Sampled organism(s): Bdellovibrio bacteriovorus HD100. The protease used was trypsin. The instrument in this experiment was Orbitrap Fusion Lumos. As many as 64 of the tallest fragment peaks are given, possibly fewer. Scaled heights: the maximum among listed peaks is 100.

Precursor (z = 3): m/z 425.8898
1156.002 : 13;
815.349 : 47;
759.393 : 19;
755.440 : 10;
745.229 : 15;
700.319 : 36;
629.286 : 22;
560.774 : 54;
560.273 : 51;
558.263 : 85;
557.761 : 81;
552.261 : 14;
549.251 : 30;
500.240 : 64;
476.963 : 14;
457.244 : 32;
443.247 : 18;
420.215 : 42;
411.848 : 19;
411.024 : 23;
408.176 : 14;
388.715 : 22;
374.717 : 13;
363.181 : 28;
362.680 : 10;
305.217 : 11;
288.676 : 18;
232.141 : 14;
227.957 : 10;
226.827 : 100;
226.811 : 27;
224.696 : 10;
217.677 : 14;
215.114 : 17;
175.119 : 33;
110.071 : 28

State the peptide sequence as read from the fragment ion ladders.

Taking the precursor at m/z 425.8898 with its charge of 3+, we get a neutral mass of 1274.648 Da.

In the y series, reading runs from the C-terminus and begins at water plus a proton (19.018):
y1 175.119: +156.101 = R
y2 232.141: +57.022 = G
y3 363.181: +131.040 = M
y4 500.240: +137.059 = H
y5 629.286: +129.046 = E
y6 700.319: +71.033 = A
y7 815.349: +115.030 = D
Mass difference, last y ion to MH+: 460.31 = R with the terminal +304.21

The matching sequence is (tmtpro)-RDAEHMGR, which has a calculated mass of 1274.647 Da.

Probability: 99%
Fragment ions: {"110.071": "Imm-H", "175.119": "y1", "215.114": "y2-NH3", "232.141": "y2", "288.676": "b2(2+)", "305.217": "tag ion", "363.181": "y3", "388.715": "b4(2+)", "408.176": "y7(2+)", "420.215": "p-NH3(3+)", "457.244": "b5(2+)", "500.240": "y4", "629.286": "y5", "700.319": "y6", "759.393": "b4-NH3", "815.349": "y7"}